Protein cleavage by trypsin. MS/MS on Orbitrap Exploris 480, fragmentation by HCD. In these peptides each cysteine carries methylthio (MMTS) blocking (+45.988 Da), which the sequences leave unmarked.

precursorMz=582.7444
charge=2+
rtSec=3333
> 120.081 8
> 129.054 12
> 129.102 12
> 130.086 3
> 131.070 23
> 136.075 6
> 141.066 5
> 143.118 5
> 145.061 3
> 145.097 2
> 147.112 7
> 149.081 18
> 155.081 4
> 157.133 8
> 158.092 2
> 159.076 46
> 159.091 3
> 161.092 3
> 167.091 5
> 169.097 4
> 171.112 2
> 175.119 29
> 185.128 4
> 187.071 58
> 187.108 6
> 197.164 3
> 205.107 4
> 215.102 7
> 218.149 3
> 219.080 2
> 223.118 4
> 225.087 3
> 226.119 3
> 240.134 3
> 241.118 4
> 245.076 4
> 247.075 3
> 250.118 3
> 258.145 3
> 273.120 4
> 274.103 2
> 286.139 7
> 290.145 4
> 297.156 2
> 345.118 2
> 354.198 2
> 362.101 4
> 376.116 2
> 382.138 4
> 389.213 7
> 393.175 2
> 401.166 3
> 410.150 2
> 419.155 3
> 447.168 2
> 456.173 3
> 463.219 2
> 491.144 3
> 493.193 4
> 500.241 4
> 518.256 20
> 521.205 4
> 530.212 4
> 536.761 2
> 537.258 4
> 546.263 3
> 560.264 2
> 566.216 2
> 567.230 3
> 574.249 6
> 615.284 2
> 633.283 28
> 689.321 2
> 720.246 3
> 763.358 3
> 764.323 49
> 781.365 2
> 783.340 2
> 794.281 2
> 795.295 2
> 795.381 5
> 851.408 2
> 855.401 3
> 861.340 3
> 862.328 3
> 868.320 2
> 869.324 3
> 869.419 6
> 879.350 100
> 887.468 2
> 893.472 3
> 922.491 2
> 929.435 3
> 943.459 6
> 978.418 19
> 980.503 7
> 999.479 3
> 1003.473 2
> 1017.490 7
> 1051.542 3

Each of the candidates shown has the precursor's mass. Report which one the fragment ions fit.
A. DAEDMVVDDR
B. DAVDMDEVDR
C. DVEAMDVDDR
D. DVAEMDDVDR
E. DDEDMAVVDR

(B)
The b and y ions that match come to 4 for A, 11 for B, 3 for C, 6 for D and 3 for E.

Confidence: almost certain
Interpreted peaks:
| m/z | ion |
|---|---|
| 879.350 | y7+ |
| 187.071 | b2+ |
| 764.323 | y6+ |
| 159.076 | a2+ |
| 175.119 | y1+ |
| 633.283 | y5+ |
| 518.256 | y4+ |
| 978.418 | y8+ |
| 286.139 | b3+ |
| 215.102 | int(VD) |
| 389.213 | y3+ |
| 187.108 | int(VD-CO) |
| 143.118 | int(AV-CO) |
| 245.076 | int(DE) |
| 290.145 | y2+ |
| 362.101 | int(DMD) |
| 273.120 | y2-NH3+ |
| 500.241 | y4-H2O+ |
| 247.075 | int(DM) |
| 491.144 | int(DMDE) |
| 258.145 | a3+ |
| 401.166 | b4+ |
| 861.340 | y7-H2O+ |
| 862.328 | y7-NH3+ |
| 171.112 | int(AV) |
| 376.116 | int(MDE) |
| 158.092 | y1-NH3+ |
| 219.080 | int(DM-CO) |